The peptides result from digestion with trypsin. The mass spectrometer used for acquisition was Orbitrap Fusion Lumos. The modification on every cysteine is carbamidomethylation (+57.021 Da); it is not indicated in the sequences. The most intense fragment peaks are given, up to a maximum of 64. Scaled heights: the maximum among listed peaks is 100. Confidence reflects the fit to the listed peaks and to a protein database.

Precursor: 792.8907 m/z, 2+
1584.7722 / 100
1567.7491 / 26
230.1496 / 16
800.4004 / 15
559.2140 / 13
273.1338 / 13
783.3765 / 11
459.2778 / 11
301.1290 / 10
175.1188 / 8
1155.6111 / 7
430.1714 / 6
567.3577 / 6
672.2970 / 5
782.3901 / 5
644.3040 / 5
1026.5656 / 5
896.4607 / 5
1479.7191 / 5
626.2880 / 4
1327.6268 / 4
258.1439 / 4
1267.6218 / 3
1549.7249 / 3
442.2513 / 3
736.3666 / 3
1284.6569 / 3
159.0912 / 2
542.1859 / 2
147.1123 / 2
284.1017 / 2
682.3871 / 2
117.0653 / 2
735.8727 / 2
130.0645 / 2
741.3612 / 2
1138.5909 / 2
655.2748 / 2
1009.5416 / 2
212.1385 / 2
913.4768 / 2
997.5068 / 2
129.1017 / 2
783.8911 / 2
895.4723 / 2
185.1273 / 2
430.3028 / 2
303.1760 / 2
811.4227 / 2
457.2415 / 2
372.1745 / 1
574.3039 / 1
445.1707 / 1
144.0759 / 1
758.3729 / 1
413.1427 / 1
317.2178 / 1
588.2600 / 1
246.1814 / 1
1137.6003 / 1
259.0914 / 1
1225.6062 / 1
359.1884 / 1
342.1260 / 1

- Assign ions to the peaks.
  m/z 175.1188: y1 +R
m/z 459.2778: y3 +QR
m/z 574.3039: y4 +D
m/z 800.4004: y6 +PE
m/z 913.4768: y7 +I
m/z 457.2415: y7^2+
m/z 1026.5656: y8 +I
m/z 1155.6111: y9 +E
m/z 1284.6569: y10 +E
m/z 735.8727: y11^2+ +W
m/z 301.1290: b2 +NW
m/z 430.1714: b3 +E
m/z 559.2140: b4 +E
m/z 672.2970: b5 +I
m/z 442.2513: y3-NH3
m/z 782.3901: y6-H2O
m/z 783.3765: y6-NH3
m/z 895.4723: y7-H2O
m/z 896.4607: y7-NH3
m/z 1009.5416: y8-NH3
m/z 1137.6003: y9-H2O
m/z 1138.5909: y9-NH3
m/z 1267.6218: y10-NH3
m/z 284.1017: b2-NH3
m/z 413.1427: b3-NH3
m/z 542.1859: b4-NH3
m/z 655.2748: b5-NH3
m/z 273.1338: a2
m/z 644.3040: a5
m/z 783.8911: precursor-H2O^2+
m/z 1584.7722: precursor
m/z 259.0914: int EE
m/z 342.1260: int PED
m/z 372.1745: int EEI
m/z 445.1707: int WEE
m/z 626.2880: int PEDQR
m/z 159.0912: immonium W

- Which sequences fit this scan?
  NWEEIIPEDQRR (confident)

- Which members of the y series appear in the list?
  y1, y3, y4, y6, y7, y8, y9, y10 and y11.

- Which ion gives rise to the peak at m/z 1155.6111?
  The peak at m/z 1155.6111 belongs to y9, i.e. the last 9 residues (EIIPEDQRR), charge 1+.

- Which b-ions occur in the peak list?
  b2, b3, b4 and b5.

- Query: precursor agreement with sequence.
  Calculation gives m/z 792.8919, hence an error of -1.5 ppm.